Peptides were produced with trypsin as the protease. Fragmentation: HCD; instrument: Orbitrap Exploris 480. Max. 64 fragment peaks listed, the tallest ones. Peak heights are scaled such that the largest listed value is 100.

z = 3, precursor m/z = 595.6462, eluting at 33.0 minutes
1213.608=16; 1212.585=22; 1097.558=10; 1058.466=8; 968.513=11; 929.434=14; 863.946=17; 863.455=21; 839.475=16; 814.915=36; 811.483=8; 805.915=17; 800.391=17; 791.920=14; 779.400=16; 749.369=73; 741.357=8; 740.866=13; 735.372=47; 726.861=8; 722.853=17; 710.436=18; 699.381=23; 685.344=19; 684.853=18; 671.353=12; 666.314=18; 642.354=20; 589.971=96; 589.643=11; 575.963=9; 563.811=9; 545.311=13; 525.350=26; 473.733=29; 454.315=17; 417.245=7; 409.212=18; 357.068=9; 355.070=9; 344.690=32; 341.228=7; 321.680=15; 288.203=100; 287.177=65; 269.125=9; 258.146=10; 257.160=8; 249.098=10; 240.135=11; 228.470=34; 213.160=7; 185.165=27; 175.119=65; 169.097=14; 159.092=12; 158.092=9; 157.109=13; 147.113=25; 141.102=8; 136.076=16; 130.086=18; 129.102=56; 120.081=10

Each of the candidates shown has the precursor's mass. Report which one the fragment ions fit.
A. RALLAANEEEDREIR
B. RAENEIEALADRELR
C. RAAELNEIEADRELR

A
Totals of matched b and y ions: 22 for A, 12 for B and 12 for C.

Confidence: secure
Labelled peaks: y(1) at 175.119 | y(2) at 288.203 | y(3) at 417.245 | y(4)++ at 287.177 | y(5)++ at 344.690 | y(6)++ at 409.212 | y(7)++ at 473.733 | y(11)++ at 666.314 | y(12)++ at 722.853 | y(13)++ at 779.400 | y(14)++ at 814.915 | b(3) at 341.228 | b(4) at 454.315 | b(5) at 525.350 | b(7) at 710.436 | b(8) at 839.475 | b(9) at 968.513 | b(10) at 1097.558 | b(11) at 1212.585 | b(12)++ at 684.853 | b(13)++ at 749.369 | b(14)++ at 805.915 | y(1)-H2O at 157.109 | y(1)-NH3 at 158.092 | y(5)-NH3 at 671.353 | y(6)-NH3 at 800.391 | y(7)-NH3 at 929.434 | y(8)-NH3 at 1058.466 | a(8) at 811.483 | prec-H2O+++ at 589.643 | prec-NH3+++ at 589.971